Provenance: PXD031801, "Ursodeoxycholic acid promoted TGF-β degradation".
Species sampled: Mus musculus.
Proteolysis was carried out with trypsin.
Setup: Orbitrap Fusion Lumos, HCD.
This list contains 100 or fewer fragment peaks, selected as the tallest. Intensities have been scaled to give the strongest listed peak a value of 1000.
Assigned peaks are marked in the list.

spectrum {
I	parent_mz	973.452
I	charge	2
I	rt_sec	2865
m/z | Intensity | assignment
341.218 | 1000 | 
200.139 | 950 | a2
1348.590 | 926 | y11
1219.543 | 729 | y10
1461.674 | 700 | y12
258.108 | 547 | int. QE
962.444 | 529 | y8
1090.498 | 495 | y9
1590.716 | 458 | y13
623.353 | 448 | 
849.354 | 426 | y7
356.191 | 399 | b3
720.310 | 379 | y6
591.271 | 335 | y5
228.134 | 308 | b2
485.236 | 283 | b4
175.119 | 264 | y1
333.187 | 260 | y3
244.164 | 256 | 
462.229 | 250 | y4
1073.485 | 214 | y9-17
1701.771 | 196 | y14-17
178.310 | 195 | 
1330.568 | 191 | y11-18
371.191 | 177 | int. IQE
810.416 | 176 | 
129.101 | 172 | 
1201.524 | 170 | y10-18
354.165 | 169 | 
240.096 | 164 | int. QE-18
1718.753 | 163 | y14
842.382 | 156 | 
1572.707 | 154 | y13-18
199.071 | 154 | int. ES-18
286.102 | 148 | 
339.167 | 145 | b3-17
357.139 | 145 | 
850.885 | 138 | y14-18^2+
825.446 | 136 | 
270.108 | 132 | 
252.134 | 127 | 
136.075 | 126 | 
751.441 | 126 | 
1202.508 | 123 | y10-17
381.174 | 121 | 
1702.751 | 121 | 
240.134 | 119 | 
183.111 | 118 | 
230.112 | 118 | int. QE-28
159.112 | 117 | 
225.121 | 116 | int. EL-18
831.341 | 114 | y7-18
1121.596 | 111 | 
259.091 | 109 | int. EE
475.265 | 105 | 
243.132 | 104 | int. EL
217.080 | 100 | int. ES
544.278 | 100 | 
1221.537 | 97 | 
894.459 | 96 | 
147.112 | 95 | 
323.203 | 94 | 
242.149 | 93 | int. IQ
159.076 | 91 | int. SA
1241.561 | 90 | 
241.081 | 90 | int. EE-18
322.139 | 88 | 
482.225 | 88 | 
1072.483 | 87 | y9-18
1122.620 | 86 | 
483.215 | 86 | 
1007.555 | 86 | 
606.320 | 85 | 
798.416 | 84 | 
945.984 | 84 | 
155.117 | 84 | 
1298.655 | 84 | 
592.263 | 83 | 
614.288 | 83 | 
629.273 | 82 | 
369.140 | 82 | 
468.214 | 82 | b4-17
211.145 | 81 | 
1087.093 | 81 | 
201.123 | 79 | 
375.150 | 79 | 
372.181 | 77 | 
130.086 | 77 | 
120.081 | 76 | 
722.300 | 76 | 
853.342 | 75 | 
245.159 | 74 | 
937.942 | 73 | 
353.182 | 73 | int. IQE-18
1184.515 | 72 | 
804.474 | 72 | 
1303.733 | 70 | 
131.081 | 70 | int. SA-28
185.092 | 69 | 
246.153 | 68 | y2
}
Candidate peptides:
#1 NIQELEEQLEEEESAR - confident, 99%
PTMs: none | Theoretical neutral mass: 1944.8912 Da | Intensity explained: 62% | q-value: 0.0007 | Source protein: Myosin-9 (Myh9, Q8VDD5) | Location: 944-959 | Protein's organism: Mus musculus | Neutral mass: 1944.889 Da | Peptide ends: one end was not made by the enzyme